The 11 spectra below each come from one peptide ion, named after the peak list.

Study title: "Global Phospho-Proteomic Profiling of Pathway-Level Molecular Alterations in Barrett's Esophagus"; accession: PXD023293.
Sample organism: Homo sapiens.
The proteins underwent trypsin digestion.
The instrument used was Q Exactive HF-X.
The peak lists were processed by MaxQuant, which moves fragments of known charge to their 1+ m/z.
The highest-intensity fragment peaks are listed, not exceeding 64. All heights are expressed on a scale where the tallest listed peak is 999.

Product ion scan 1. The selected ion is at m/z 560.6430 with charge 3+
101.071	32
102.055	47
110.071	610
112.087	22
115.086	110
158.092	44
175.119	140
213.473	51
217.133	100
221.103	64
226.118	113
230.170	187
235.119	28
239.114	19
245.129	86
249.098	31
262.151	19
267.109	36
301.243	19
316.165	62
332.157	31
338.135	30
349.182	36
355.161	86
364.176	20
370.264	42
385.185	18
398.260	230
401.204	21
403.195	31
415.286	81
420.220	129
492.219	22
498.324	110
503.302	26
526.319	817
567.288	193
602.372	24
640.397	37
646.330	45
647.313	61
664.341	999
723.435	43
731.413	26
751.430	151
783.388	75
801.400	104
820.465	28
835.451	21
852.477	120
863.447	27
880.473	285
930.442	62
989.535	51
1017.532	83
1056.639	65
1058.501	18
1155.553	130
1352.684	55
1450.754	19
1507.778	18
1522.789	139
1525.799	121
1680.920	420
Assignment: (tmt)-VSSVEEC(cam)QK(tmt)R, 0.90
Elemental formula: C64[13C]8H124N18[15N]2O23S
Theoretical neutral mass: 1678.9078 Da
Precursor mass error: -0.4 ppm
Cleavages seen: 5 of 9
Peaks accounted for: 101.071 is immonium Q, 102.055 is immonium E, 112.087 is immonium R-NH3, 158.092 is y1-NH3, 175.119 is y1, 230.170 is whole tag, 301.243 is a1, 398.260 is b2-H2O, 503.302 is b3, 602.372 is b4, 731.413 is b5, 820.465 is y4

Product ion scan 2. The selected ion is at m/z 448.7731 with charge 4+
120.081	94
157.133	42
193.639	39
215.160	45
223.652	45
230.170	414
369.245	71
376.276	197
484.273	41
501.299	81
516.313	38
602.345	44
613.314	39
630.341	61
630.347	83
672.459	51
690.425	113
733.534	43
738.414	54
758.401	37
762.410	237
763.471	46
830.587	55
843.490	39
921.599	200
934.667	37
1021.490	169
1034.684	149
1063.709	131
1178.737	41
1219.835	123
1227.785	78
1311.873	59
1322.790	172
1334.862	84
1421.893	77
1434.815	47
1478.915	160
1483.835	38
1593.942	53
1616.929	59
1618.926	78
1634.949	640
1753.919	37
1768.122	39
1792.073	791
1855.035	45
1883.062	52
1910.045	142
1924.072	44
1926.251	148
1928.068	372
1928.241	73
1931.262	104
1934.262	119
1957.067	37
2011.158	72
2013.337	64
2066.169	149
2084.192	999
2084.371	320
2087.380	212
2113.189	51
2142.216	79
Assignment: (tmt)-RDEQLGMK(tmt)K(tmt), 0.90
Elemental formula: C69[13C]12H141N18[15N]3O21S
Theoretical neutral mass: 1791.0645 Da
Precursor mass error: -0.7 ppm
Cleavages seen: 7 of 8
Peaks accounted for: 193.639 is b1++, 230.170 is whole tag, 376.276 is y1, 484.273 is b2-NH3, 501.299 is b2, 602.345 is a3, 613.314 is b3-NH3, 630.341 is b3, 733.534 is y2, 758.401 is b4, 921.599 is y4, 1034.684 is y5, 1792.073 is p

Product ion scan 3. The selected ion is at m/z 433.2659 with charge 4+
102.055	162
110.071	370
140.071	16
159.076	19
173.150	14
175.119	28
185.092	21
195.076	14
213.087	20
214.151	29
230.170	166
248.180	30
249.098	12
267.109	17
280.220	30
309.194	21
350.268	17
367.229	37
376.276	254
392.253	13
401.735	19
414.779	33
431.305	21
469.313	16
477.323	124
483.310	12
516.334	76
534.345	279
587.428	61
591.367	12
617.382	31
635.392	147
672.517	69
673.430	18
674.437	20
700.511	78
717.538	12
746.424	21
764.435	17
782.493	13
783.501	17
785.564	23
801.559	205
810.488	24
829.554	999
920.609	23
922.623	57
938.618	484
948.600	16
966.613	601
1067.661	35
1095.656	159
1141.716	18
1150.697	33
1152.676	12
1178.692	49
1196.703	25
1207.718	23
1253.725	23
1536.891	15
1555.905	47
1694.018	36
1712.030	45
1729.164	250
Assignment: (tmt)-K(tmt)IEHETGTK(tmt), 0.99
Elemental formula: C68[13C]12H135N16[15N]3O22
Theoretical neutral mass: 1729.0343 Da
Precursor mass error: +0.1 ppm
Cleavages seen: 8 of 8
Peaks accounted for: 102.055 is immonium E, 110.071 is immonium H, 159.076 is int(TG), 230.170 is whole tag, 249.098 is int(EH-H2O), 267.109 is int(EH), 309.194 is y4-H2O++, 376.276 is y1, 477.323 is y2, 516.334 is y3-H2O, 534.345 is y3, 587.428 is b1, 617.382 is y4-H2O, 635.392 is y4, 672.517 is a2, 700.511 is b2, 746.424 is y5-H2O, 764.435 is y5, 801.559 is a3, 829.554 is b3, 938.618 is a4, 948.600 is b4-H2O, 966.613 is b4, 1067.661 is a5, 1095.656 is b5, 1178.692 is b6-H2O, 1196.703 is b6, 1253.725 is b7

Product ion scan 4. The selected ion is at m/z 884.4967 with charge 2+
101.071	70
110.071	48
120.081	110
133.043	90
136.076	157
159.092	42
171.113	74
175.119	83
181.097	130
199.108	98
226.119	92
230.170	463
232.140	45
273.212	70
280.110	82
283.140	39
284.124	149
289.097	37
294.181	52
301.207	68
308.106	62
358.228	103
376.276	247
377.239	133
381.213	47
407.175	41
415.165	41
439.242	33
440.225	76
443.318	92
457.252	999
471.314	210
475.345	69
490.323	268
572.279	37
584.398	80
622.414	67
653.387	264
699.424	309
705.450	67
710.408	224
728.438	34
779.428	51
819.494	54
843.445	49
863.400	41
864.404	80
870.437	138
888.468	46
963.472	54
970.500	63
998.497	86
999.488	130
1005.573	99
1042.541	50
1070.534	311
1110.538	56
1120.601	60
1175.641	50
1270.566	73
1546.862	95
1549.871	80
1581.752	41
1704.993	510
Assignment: (tmt)-AGLIDWNM(ox)FVK(tmt), 0.98
Elemental formula: C77[13C]8H132N16[15N]2O20S
Theoretical neutral mass: 1766.9795 Da
Precursor mass error: -0.4 ppm
Cleavages seen: 8 of 10
Peaks accounted for: 120.081 is immonium F, 159.092 is immonium W, 230.170 is whole tag, 273.212 is a1, 301.207 is b1, 358.228 is b2, 376.276 is y1, 443.318 is a3, 471.314 is b3, 475.345 is y2, 584.398 is b4, 622.414 is y3, 699.424 is b5, 705.450 is y4-CH4SO, 819.494 is y5-CH4SO, 1005.573 is y6-CH4SO, 1120.601 is y7-CH4SO

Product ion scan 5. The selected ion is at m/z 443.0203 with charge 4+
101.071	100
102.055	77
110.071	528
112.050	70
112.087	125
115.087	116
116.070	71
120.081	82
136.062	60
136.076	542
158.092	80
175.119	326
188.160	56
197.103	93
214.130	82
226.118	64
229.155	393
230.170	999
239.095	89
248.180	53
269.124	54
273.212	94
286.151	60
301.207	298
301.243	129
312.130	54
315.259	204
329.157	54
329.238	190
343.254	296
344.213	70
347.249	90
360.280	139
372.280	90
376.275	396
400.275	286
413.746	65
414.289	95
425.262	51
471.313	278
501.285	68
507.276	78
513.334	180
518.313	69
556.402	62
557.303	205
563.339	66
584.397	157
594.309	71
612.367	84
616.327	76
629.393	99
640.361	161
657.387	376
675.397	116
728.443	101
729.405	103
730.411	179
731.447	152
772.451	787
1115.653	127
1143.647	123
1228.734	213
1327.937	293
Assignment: (tmt)-AVYQARPQLHK(tmt), 0.99
Elemental formula: C75[13C]8H135N21[15N]2O19
Theoretical neutral mass: 1768.0514 Da
Precursor mass error: +0.4 ppm
Cleavages seen: 6 of 10
Peaks accounted for: 101.071 is immonium Q, 110.071 is immonium H, 112.087 is immonium R-NH3, 136.076 is immonium Y, 230.170 is whole tag, 273.212 is a1, 301.207 is b1, 372.280 is a2, 376.275 is y1, 400.275 is b2, 513.334 is y2, 563.339 is b3, 1115.653 is a8, 1143.647 is b8

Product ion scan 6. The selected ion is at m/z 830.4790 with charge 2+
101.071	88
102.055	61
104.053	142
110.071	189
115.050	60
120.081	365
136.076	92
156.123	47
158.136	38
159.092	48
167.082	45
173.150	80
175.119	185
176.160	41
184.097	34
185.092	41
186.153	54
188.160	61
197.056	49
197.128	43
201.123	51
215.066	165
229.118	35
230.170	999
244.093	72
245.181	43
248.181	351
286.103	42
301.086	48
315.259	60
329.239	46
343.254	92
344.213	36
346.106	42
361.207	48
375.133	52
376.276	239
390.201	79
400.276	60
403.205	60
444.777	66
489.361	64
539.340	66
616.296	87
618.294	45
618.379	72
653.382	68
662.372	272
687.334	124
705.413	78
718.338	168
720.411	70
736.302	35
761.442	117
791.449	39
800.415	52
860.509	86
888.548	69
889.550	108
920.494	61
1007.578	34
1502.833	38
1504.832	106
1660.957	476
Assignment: (tmt)-LGFDVVFNYK(tmt), 0.99
Elemental formula: C75[13C]8H124N14[15N]2O19
Theoretical neutral mass: 1658.9438 Da
Precursor mass error: -0.2 ppm
Cleavages seen: 8 of 9
Peaks accounted for: 120.081 is immonium F, 136.076 is immonium Y, 230.170 is whole tag, 315.259 is a1, 343.254 is b1, 376.276 is y1, 400.276 is b2, 539.340 is y2, 653.382 is y3, 662.372 is b4, 761.442 is b5, 860.509 is b6, 1007.578 is b7

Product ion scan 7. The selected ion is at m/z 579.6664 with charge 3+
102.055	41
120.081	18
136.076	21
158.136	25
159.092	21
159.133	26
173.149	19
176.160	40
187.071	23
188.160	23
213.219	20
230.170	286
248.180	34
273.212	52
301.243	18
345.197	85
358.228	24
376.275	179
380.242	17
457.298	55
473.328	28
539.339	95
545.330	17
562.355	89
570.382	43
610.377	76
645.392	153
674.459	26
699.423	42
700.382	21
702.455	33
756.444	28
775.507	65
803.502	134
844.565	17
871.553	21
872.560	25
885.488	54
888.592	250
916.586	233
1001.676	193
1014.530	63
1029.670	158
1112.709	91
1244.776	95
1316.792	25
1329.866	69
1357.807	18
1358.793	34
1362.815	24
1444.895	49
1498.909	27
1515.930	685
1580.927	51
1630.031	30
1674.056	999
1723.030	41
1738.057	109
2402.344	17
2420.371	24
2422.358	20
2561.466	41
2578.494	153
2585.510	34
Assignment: (tmt)-QVLEGEEIAYK(tmt), 0.90
Elemental formula: C73[13C]8H131N15[15N]2O24
Theoretical neutral mass: 1735.9762 Da
Precursor mass error: +0.7 ppm
Cleavages seen: 10 of 10
Peaks accounted for: 102.055 is immonium E, 136.076 is immonium Y, 230.170 is whole tag, 358.228 is b1, 376.275 is y1, 457.298 is b2, 539.339 is y2, 570.382 is b3, 610.377 is y3, 699.423 is b4, 756.444 is b5, 885.488 is b6, 1014.530 is b7

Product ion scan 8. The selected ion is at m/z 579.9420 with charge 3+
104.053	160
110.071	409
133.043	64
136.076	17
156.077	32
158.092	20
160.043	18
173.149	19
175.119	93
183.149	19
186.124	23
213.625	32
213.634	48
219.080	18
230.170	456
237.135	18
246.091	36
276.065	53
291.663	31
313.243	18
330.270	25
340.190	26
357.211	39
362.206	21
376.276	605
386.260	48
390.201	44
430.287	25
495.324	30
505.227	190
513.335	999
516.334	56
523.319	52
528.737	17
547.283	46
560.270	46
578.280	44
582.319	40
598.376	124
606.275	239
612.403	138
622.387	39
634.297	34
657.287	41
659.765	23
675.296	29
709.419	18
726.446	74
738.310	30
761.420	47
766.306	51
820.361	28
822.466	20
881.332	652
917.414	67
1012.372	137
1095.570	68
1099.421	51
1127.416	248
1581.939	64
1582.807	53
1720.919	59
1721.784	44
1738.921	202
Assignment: (tmt)-C(cam)DTC(cam)DMNVHK(tmt), 0.99
Elemental formula: C64[13C]8H118N18[15N]2O23S3
Theoretical neutral mass: 1736.8050 Da
Precursor mass error: -0.5 ppm
Cleavages seen: 9 of 9
Peaks accounted for: 104.053 is immonium M, 110.071 is immonium H, 133.043 is immonium C(cam), 230.170 is whole tag, 237.135 is int(VH), 246.091 is int(MN), 276.065 is int(C(cam)D), 362.206 is a1, 376.276 is y1, 390.201 is b1, 495.324 is y2-H2O, 505.227 is b2, 513.335 is y2, 578.280 is a3, 606.275 is b3, 612.403 is y3, 709.419 is y4-NH3, 726.446 is y4, 738.310 is a4, 766.306 is b4, 881.332 is b5, 1012.372 is b6

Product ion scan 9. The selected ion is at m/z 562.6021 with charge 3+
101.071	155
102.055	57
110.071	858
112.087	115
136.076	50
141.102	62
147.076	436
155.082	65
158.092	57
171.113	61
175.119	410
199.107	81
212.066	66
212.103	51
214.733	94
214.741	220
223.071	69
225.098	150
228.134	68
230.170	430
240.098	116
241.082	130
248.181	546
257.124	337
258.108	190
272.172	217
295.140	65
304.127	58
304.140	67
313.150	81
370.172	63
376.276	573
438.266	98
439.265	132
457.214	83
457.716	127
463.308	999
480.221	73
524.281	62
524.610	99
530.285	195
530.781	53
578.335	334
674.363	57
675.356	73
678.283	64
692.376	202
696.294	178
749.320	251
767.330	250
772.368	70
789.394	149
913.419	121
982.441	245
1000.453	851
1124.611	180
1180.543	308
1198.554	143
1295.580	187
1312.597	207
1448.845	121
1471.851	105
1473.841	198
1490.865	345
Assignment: (tmt)-HSTENDSPTNVQQ, 0.90
Elemental formula: C65[13C]4H109N20[15N]O28
Theoretical neutral mass: 1684.7855 Da
Precursor mass error: -0.6 ppm
Cleavages seen: 5 of 12
Peaks accounted for: 101.071 is immonium Q, 102.055 is immonium E, 110.071 is immonium H, 147.076 is y1, 230.170 is whole tag, 257.124 is y2-H2O, 258.108 is y2-NH3, 295.140 is int(PTN-H2O), 313.150 is int(PTN), 457.214 is b6++, 913.419 is b6, 982.441 is b7-H2O, 1000.453 is b7, 1180.543 is b9-H2O, 1198.554 is b9, 1295.580 is b10-NH3, 1312.597 is b10

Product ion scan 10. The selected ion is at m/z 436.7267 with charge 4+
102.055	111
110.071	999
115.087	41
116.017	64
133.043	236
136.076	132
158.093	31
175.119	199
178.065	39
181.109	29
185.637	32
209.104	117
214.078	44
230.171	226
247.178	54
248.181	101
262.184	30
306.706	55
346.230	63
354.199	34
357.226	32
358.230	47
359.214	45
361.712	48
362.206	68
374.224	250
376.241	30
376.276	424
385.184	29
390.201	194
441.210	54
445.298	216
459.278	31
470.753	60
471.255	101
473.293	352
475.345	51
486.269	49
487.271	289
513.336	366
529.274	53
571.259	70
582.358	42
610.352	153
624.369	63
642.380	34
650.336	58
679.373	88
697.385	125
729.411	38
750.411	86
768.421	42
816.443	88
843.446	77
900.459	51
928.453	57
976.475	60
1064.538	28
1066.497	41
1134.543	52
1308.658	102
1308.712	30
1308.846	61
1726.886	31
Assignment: (tmt)-GSVHSAC(cam)SSEHK(tmt), 0.99
Elemental formula: C66[13C]8H120N20[15N]2O24S
Theoretical neutral mass: 1742.8776 Da
Precursor mass error: +0.1 ppm
Cleavages seen: 10 of 11
Peaks accounted for: 102.055 is immonium E, 110.071 is immonium H, 133.043 is immonium C(cam), 230.171 is whole tag, 346.230 is a2, 374.224 is b2, 376.276 is y1, 445.298 is a3, 473.293 is b3, 513.336 is y2, 582.358 is a4, 610.352 is b4, 624.369 is y3-H2O, 642.380 is y3, 679.373 is b5-H2O, 697.385 is b5, 729.411 is y4, 750.411 is b6-H2O, 768.421 is b6, 816.443 is y5, 900.459 is a7, 928.453 is b7, 976.475 is y6, 1134.543 is y8

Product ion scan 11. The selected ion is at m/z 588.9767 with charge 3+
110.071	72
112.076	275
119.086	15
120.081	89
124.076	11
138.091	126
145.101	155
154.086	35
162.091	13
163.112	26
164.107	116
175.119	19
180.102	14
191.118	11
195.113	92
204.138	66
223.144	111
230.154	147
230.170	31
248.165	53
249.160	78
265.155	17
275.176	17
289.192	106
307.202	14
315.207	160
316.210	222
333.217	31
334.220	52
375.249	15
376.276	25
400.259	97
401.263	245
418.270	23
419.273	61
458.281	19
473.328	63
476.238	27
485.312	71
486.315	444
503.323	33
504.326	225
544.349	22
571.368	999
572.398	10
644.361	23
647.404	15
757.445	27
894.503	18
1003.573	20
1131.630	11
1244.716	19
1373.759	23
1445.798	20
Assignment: (ac)-MFAEIQIQDK(tmt)DR, 0.90
Elemental formula: C74[13C]4H126N19[15N]O24S
Theoretical neutral mass: 1763.9079 Da
Precursor mass error: +0.2 ppm
Cleavages seen: 6 of 11
Peaks accounted for: 120.081 is immonium F, 175.119 is y1, 230.170 is whole tag, 647.404 is y3, 1003.573 is y6, 1131.630 is y7, 1244.716 is y8, 1373.759 is y9